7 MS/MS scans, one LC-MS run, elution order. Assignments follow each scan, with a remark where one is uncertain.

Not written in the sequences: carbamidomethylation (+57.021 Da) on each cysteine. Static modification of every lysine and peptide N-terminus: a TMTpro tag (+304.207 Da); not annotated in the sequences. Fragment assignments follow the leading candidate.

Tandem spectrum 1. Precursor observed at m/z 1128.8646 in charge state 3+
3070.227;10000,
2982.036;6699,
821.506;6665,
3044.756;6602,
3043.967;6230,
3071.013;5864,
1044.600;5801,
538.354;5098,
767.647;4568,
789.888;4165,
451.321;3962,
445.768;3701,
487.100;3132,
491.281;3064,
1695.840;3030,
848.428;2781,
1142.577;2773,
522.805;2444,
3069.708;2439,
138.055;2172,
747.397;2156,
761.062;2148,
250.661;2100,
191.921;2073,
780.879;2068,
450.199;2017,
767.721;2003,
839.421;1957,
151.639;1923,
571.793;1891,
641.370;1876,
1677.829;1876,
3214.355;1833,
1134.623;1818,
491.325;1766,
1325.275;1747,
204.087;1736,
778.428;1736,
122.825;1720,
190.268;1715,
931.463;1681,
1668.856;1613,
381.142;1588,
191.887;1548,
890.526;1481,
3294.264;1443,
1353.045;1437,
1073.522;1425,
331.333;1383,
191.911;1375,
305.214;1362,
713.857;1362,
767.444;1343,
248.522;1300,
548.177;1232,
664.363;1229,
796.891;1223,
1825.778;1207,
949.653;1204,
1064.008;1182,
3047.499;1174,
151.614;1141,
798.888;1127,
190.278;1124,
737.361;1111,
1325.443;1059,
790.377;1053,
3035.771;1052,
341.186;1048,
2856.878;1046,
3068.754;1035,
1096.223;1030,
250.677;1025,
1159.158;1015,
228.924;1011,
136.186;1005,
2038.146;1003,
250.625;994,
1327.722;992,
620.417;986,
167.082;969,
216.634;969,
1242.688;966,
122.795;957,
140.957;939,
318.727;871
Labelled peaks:
451.321,y(1) +K
538.354,y(2) +S
821.506,y(5) +PSV
1142.577,y(8) +PGS(ph)
571.793,y(8)²⁺
641.370,b(4)
778.428,b(5) +H
798.888,b(15)²⁺
1695.840,b(16) +V
848.428,b(16)²⁺
890.526,y(6)-H3PO4
445.768,y(6)-H3PO4²⁺
1044.600,y(8)-H3PO4
522.805,y(8)-H3PO4²⁺
1327.722,y(11)-H3PO4
664.363,y(11)-H3PO4²⁺
789.888,b(15)-H2O²⁺
1677.829,b(16)-H2O
839.421,b(16)-H2O²⁺
931.463,b(18)-H3PO4²⁺
548.177,internal PS(ph)PGQ(deam)
305.214,tag ion
Peptide matches:
1) GAHAHSGPTSAGSSSVPS(ph)PGQ(deam)PGS(ph)PSVSK (good)

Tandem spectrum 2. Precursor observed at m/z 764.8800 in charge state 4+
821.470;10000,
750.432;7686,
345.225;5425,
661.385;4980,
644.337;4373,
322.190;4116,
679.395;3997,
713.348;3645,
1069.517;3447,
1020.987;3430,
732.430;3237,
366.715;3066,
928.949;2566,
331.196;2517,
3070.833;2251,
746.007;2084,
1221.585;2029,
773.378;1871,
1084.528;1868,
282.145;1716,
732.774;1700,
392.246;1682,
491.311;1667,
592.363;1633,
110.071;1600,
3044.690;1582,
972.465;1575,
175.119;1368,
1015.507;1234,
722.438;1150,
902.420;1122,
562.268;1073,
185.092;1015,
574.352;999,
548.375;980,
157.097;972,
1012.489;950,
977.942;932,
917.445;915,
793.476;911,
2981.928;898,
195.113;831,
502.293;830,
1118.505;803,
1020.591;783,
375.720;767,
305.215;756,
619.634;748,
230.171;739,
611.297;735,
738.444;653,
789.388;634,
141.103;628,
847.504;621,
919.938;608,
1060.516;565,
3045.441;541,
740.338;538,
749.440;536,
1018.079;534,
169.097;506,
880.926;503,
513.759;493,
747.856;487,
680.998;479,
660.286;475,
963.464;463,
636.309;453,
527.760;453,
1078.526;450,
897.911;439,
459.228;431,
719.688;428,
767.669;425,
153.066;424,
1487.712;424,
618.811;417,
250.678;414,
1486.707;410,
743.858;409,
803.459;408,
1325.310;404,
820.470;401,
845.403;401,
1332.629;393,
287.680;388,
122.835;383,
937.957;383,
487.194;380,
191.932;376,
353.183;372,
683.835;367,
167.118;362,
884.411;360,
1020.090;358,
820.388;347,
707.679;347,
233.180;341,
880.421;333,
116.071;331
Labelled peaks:
175.119,y(1) +R
345.225,y(3) +GI
644.337,y(6) +PSN(deam)
773.378,y(7) +E
902.420,y(8) +E
1015.507,y(9) +L
937.957,y(17)²⁺
1118.505,y(20)²⁺ +PPS(ph)
746.007,y(20)³⁺
392.246,b(1) +S
491.311,b(2) +V
592.363,b(3) +T
679.395,b(4) +S
750.432,b(5) +A
821.470,b(6) +A
884.411,y(8)-H2O
1084.528,y(10)-H2O
1221.585,y(11)-H2O
611.297,y(11)-H2O²⁺
1486.707,y(13)-H2O
743.858,y(13)-H2O²⁺
880.421,y(16)-H2O²⁺
928.949,y(17)-H2O²⁺
972.465,y(18)-H3PO4²⁺
1020.987,y(19)-H3PO4²⁺
574.352,b(3)-H2O
661.385,b(4)-H2O
803.459,b(6)-H2O
1012.489,b(17)-H2O²⁺
1069.517,b(18)-NH3²⁺
722.438,a(5)
793.476,a(6)
141.103,internal AP-CO
157.097,internal PS-CO
167.118,internal PP-CO
169.097,internal AP
185.092,internal PS
195.113,internal PP
636.309,internal PATTHQ
110.071,immonium H
305.215,tag ion
880.926,y(16)-H2O²⁺ isotope
1487.712,y(13)-H2O isotope
Peptide matches:
1) SVTSAAPPS(ph)PATTHQHSLEEPSN(deam)GIR (good)

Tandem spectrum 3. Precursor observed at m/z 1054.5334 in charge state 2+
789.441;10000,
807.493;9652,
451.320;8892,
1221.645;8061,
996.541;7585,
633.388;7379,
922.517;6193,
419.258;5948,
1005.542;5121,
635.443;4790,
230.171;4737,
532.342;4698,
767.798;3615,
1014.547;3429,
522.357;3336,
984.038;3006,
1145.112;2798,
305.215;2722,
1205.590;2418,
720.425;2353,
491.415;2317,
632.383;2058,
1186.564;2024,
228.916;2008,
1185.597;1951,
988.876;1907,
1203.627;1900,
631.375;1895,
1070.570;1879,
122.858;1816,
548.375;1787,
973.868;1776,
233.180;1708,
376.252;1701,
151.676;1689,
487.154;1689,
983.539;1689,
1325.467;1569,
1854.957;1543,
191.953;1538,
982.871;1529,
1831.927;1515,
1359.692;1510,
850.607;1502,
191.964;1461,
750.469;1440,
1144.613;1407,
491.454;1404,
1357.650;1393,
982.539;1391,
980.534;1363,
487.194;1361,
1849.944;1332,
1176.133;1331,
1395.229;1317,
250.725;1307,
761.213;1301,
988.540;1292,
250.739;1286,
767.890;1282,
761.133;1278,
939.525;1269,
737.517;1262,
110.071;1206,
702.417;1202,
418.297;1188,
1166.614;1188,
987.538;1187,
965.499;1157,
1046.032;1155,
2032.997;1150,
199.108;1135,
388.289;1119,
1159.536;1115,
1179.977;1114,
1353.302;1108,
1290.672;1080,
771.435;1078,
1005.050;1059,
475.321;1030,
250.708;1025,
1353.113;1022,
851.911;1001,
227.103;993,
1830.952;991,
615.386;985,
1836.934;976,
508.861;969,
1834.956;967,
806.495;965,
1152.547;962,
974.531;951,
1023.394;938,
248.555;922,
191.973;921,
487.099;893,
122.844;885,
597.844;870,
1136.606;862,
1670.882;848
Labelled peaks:
451.320,y(1) +K
522.357,y(2) +A
635.443,y(3) +L
750.469,y(4) +D
807.493,y(5) +G
922.517,y(6) +N(deam)
1221.645,y(9) +PAM
419.258,b(1) +N
532.342,b(2) +L
633.388,b(3) +T
720.425,b(4) +S
1186.564,b(8)
1203.627,y(9)-H2O
1290.672,y(10)-H3PO4
615.386,b(3)-H2O
702.417,b(4)-H2O
789.441,b(5)-H3PO4
1005.542,precursor-H3PO4²⁺
1046.032,precursor-NH3²⁺
305.215,tag ion
Peptide matches:
1) NLTSS(ph)PAMN(deam)GDLAK (good)

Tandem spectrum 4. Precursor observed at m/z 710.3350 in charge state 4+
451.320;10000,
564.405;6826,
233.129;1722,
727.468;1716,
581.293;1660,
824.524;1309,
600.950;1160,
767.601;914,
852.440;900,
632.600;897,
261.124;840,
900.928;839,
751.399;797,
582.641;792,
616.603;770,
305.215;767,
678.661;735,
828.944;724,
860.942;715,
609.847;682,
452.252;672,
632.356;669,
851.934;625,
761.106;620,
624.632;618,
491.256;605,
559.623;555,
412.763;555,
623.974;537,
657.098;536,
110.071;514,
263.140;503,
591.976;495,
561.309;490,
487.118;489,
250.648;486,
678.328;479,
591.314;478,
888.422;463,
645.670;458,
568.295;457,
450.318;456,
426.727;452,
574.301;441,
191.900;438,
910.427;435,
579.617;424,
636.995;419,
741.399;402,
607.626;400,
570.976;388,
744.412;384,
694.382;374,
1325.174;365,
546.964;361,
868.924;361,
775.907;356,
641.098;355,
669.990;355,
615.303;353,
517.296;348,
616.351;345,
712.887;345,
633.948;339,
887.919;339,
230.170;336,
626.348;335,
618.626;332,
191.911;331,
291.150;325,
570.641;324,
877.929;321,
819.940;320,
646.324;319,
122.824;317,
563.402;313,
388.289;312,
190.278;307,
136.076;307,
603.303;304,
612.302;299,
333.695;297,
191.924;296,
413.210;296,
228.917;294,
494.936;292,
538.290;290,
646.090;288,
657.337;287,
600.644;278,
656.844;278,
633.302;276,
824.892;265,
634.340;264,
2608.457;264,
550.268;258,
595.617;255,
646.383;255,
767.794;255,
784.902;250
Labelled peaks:
451.320,y(1) +K
564.405,y(2) +L
727.468,y(3) +Y
824.524,y(4) +P
412.763,y(4)²⁺
452.252,b(1) +M(ox)
581.293,b(2) +E
694.382,b(3) +L
751.399,b(4) +G
852.440,b(5) +T
609.847,b(8)²⁺ +PLR
616.603,b(13)³⁺
517.296,b(2)-CH4SO
712.887,b(10)-H3PO4²⁺
741.399,b(11)-H3PO4²⁺
824.892,b(12)-H3PO4²⁺
233.129,internal PY-CO
261.124,internal PY
110.071,immonium H
136.076,immonium Y
305.215,tag ion
Peptide matches:
1) M(ox)ELGTPLRHS(ph)GS(ph)TS(ph)PYLK (fair)
2) M(ox)ELGTPLRHS(ph)GST(ph)S(ph)PYLK (speculative)
3) M(ox)ELGTPLRHS(ph)GS(ph)T(ph)SPYLK (speculative)

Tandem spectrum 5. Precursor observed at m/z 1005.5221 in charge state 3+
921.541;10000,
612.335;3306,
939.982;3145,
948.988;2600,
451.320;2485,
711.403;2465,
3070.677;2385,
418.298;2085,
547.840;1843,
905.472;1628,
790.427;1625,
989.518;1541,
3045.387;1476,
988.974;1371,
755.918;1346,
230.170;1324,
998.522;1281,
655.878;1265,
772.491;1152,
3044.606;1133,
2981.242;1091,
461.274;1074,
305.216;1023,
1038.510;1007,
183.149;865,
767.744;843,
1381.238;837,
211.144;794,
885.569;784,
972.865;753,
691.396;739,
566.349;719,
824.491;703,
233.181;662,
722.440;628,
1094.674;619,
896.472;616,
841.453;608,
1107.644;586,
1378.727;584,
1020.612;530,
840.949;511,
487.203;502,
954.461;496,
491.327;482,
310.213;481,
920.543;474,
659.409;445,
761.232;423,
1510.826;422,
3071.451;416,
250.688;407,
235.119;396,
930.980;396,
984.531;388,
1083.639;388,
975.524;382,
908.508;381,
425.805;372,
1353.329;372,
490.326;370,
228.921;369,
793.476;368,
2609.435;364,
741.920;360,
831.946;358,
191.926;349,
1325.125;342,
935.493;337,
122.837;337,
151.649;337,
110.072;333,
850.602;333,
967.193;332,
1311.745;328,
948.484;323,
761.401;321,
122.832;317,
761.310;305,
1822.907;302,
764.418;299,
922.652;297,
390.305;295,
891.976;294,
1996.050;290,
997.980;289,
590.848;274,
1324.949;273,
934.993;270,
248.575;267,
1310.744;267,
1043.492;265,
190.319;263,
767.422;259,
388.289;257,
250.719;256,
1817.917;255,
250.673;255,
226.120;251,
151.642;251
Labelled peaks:
451.320,y(1) +K
418.298,b(1) +L
850.602,b(2) +K
425.805,b(2)²⁺
490.326,b(3)²⁺ +E
1094.674,b(4) +D
547.840,b(4)²⁺
1310.744,b(6) +SE
655.878,b(6)²⁺
691.396,b(7)²⁺ +A
1510.826,b(8) +E
755.918,b(8)²⁺
954.461,b(11)²⁺ +S(ph)TE
997.980,b(12)²⁺ +S
790.427,b(9)-H3PO4²⁺
840.949,b(10)-H3PO4²⁺
905.472,b(11)-H3PO4²⁺
948.988,b(12)-H3PO4²⁺
988.974,b(12)-H2O²⁺
1996.050,b(13)-H3PO4
998.522,b(13)-H3PO4²⁺
1038.510,b(13)-H2O²⁺
390.305,a(1)
310.213,internal VPL
305.216,tag ion
841.453,b(10)-H3PO4²⁺ isotope
1311.745,b(6) isotope
Peptide matches:
1) LKEDSEAES(ph)TESVPLVCK picked at isotope +1 (good)
2) LKEDSEAEST(ph)ESVPLVCK picked at isotope +1 (speculative)

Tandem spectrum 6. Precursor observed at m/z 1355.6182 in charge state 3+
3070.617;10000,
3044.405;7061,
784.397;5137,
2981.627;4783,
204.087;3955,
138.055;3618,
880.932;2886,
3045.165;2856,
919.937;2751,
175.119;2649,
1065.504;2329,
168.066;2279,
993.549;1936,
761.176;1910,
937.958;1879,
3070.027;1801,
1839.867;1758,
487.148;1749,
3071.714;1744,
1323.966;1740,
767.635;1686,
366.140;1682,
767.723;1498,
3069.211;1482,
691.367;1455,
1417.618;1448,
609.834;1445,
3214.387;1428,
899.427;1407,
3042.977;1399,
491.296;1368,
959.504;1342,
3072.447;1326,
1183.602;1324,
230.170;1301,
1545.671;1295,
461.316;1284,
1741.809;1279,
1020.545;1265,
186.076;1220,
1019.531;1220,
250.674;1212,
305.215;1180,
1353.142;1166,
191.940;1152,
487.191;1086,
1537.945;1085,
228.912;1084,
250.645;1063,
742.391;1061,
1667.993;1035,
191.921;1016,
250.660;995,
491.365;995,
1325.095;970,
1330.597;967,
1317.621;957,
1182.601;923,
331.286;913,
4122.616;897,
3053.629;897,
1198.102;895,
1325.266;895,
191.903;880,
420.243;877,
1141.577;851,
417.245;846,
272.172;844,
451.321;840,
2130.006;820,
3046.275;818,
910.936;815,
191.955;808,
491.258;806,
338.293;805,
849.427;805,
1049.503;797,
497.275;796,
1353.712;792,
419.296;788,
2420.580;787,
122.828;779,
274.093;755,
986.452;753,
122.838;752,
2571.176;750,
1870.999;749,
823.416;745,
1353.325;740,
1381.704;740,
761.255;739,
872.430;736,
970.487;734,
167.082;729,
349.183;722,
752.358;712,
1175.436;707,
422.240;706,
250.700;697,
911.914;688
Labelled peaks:
175.119,y(1) +R
417.245,y(3) +LE
784.397,y(6) +GYF
899.427,y(7) +N(deam)
986.452,y(8) +S
1330.597,y(11) +NET
1417.618,y(12) +S
1545.671,y(13) +Q
1741.809,y(15) +PV
919.937,y(16)²⁺ +P
461.316,b(1) +R
993.549,b(6)
497.275,b(6)²⁺
609.834,b(8)²⁺ +PQ
1381.704,b(9) +Y
691.367,b(9)²⁺
1839.867,b(12) +TY(ph)N
910.936,y(16)-H2O²⁺
911.914,b(12)-NH3²⁺
422.240,internal PPVQ
305.215,tag ion
Peptide matches:
1) RPYTGNPQYTY(ph)NNWSPPVQSNETSN(deam)GYFLER (good)

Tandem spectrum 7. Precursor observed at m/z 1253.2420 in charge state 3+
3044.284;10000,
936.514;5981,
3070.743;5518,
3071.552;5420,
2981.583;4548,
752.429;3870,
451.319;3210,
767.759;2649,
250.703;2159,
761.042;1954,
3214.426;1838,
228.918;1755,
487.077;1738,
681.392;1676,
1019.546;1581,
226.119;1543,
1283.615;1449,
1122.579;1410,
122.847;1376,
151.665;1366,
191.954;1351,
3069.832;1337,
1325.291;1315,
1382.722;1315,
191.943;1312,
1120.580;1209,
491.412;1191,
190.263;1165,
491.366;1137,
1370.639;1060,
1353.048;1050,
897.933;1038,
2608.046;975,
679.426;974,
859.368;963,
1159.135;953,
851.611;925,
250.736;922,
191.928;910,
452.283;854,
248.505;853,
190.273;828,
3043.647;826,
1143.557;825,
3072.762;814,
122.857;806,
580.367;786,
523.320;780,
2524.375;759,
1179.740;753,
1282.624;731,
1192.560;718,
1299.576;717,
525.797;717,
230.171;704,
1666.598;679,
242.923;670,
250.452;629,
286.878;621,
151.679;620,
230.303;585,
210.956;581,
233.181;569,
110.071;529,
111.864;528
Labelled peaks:
451.319,y(1) +K
580.367,y(2) +E
679.426,y(3) +V
936.514,y(5) +PC
1122.579,y(7) +GE
1282.624,y(8) +C
897.933,y(13)²⁺
452.283,b(1) +F
523.320,b(2) +A
681.392,b(4) +AS
752.429,b(5) +A
1019.546,b(8)-H3PO4
Peptide matches:
1) FAASAPTS(ph)PCPNS(ph)PLPQLSSCGEPCVEK picked at isotope +1 (fair)
2) FAASAPT(ph)SPCPNS(ph)PLPQLSSCGEPCVEK picked at isotope +1 (speculative)

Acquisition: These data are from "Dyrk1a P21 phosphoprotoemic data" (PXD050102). In terms of species, the sample is from Mus musculus. Experimental condition: material: whole brain; time: postnatal day 21; extract: phosphopeptide immunoaffinity enrichment. Cleavage enzyme: trypsin. Instrument used: Orbitrap Fusion. Fragmentation used: HCD.